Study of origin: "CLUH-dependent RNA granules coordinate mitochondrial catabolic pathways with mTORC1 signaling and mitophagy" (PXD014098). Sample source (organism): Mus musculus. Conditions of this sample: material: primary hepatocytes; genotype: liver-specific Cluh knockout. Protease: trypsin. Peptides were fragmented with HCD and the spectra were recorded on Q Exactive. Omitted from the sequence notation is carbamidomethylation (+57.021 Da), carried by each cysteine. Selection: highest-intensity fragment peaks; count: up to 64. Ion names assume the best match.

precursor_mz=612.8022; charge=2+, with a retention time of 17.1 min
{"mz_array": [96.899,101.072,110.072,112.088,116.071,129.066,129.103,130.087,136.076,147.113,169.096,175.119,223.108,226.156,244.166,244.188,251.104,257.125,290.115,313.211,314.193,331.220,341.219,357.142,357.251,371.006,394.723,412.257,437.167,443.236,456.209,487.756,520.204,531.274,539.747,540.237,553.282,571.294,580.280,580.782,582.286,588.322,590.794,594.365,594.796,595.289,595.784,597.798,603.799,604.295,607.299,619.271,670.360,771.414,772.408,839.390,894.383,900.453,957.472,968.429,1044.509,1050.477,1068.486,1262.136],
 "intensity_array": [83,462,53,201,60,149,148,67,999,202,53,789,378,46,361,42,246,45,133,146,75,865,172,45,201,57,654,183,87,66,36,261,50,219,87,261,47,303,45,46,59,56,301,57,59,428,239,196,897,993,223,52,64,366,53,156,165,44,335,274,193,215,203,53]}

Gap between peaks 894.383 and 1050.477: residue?
The spacing comes out at 156.094. That corresponds to arginine (R), residue mass 156.101.

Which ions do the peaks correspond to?
  175.119 y1 +R
  331.220 y2 +R
  588.322 y4 +QE
  394.723 y6++ +TV
  487.756 y8++ +GE
  531.274 y9++ +S
  251.104 b2 +YS
  437.167 b4 +GE
  894.383 b8
  1050.477 b9 +R
  313.211 y2-H2O
  314.193 y2-NH3
  443.236 y3-NH3
  571.294 y4-NH3
  670.360 y5-NH3
  771.414 y6-NH3
  900.453 y7-NH3
  957.472 y8-NH3
  1044.509 y9-NH3
  290.115 b3-H2O
  520.204 b5-H2O
  619.271 b6-H2O
  223.108 a2
  603.799 prec-H2O++
  604.295 prec-NH3++
  101.072 Q immonium
  112.088 R-NH3 immonium
  136.076 Y immonium

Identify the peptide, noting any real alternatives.
YSGETVQERR
Confidence in the match: 99%

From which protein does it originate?
Complex I assembly factor TIMMDC1, mitochondrial (Timmdc1, Q8BUY5), residues 212 to 221.

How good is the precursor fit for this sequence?
Calculated m/z 612.8020 implies an error of +0.3 ppm.

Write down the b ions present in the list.
b2, b4, b8 and b9.